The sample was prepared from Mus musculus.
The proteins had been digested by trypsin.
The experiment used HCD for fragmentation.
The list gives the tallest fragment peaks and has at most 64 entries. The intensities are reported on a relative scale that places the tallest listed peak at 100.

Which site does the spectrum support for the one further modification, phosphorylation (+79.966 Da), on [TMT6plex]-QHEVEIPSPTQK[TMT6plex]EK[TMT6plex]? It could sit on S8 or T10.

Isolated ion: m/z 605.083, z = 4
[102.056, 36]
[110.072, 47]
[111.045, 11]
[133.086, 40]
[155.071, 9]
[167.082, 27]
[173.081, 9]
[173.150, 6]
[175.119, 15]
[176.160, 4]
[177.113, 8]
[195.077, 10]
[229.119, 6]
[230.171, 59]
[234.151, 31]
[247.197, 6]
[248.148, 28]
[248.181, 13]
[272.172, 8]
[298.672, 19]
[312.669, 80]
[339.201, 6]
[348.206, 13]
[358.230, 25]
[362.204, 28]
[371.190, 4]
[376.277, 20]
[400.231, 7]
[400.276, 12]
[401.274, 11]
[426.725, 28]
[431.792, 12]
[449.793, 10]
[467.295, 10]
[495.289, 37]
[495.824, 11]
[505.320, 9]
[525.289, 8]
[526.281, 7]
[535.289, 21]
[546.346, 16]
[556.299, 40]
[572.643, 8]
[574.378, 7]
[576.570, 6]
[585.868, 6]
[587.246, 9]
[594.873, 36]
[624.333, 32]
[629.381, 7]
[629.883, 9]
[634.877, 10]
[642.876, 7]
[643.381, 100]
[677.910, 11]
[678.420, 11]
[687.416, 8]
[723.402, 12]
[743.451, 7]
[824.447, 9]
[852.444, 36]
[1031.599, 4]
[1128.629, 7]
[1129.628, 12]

y5^2 at 546.346 and y6^2 at 594.873 will fit S8 but will not fit T10. The modification is located at S8, i.e. [TMT6plex]-QHEVEIPS[Phospho]PTQK[TMT6plex]EK[TMT6plex].

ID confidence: firm
Identified fragments: imm(E) = 102.056, imm(H) = 110.072, EV internal = 229.119, intact tag = 230.171, b2^2 = 248.148, b3^2 = 312.669, b1 = 358.230, b4^2 = 362.204, y1 = 376.277, b5^2 = 426.725, y3^2 = 431.792, a2 = 467.295, b2 = 495.289, y4^2 = 495.824, y2 = 505.320, y5^2 = 546.346, y6-H2O^2 = 585.868, y6^2 = 594.873, b3 = 624.333, y7-H3PO4^2 = 629.381, y7-H3PO4^2 13C = 629.883, y8-H3PO4^2 = 677.910, b4 = 723.402, a5 = 824.447, b5 = 852.444